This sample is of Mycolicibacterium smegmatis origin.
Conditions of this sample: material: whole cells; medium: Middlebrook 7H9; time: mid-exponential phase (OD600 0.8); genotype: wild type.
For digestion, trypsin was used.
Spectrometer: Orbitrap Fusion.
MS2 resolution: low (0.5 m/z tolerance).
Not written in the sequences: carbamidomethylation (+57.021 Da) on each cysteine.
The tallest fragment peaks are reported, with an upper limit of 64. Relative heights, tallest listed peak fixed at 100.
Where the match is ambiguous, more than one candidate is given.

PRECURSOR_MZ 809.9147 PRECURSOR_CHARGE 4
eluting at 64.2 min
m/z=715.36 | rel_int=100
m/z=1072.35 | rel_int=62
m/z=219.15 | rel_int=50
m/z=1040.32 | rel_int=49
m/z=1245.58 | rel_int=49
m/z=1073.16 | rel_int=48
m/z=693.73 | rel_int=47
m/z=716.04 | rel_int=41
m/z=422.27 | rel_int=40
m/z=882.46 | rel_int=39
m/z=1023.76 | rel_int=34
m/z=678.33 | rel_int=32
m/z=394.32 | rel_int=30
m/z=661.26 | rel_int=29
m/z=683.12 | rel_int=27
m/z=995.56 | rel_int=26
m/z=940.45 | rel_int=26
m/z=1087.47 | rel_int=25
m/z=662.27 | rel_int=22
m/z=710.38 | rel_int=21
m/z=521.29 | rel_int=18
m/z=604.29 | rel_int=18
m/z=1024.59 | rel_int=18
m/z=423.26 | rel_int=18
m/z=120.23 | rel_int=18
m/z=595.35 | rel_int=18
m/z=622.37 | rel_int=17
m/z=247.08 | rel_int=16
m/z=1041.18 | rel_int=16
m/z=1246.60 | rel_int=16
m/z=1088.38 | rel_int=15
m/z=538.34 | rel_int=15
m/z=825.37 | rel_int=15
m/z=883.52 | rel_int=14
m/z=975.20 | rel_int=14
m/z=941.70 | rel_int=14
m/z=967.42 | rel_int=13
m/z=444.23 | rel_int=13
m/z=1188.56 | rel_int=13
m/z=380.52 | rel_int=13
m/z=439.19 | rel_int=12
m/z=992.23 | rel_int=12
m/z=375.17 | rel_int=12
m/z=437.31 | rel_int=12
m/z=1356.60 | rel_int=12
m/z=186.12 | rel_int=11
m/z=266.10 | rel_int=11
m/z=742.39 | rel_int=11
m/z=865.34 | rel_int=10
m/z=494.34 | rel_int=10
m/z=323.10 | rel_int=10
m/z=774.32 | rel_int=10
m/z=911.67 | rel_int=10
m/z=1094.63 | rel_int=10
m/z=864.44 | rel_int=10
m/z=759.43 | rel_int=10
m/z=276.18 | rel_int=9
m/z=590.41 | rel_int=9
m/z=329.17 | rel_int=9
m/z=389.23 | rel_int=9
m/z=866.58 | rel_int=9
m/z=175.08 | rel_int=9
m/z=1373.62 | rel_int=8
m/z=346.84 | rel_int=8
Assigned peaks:
- y(5), 590.41
- y(6), 661.26
- y(7), 774.32
- y(19)++, 1023.76
- y(20)++, 1072.35
- y(20)+++, 715.36
- b(2), 186.12
- b(5), 439.19
- b(6), 538.34
- b(8), 710.38
- b(10), 882.46
- b(11), 995.56
- b(12), 1094.63
- b(3)-NH3, 266.10
- b(4)-NH3, 323.10
- b(5)-NH3, 422.27
- b(6)-NH3, 521.29
- b(7)-NH3, 622.37
- b(10)-H2O, 864.44
- b(10)-NH3, 865.34
- y(18)++ or b(21)-H2O++, 975.20
- b(10) 13C, 883.52
Peptide: QGPGVVTAGDIVPPAGVTVHNPDM[+15.9949]HIATLNDK
Probability correct: 90%
Elemental formula: C140H226N40O46S; Theoretical neutral mass: 3235.6296 Da; Intensity explained: 39%; Backbone bonds with an ion: 11 of 31; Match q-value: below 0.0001; Organism: Mycolicibacterium smegmatis; Neutral mass: 3235.630 Da; Order not shown by the fragments: Q1-G2, P3-V5, T7-A8, G9-D10, P14-H25, T28-K32